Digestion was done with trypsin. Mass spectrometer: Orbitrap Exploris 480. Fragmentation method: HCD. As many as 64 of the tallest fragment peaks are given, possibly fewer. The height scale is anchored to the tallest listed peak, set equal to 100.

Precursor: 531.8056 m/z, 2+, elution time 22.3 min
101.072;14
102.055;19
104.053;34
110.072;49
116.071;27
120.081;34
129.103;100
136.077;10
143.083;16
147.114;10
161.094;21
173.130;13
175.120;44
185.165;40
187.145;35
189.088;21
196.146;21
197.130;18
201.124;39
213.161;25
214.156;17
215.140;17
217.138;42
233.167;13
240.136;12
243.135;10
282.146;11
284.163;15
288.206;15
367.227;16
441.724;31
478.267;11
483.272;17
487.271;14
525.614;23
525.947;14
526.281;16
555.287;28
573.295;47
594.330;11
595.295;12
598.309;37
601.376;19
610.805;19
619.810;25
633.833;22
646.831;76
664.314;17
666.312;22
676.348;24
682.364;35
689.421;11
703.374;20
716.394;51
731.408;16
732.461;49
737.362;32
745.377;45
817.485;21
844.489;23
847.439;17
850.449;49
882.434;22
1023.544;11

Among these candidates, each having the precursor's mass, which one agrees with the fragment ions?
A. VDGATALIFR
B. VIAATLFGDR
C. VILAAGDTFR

The answer is C, VILAAGDTFR. b and y ions matched: 1 for A, 3 for B and 5 for C.

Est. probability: 0.99
Interpreted peaks:
850.449 y8
175.120 y1
185.165 a2
120.081 imm(F)
737.362 y7
213.161 b2
595.295 y5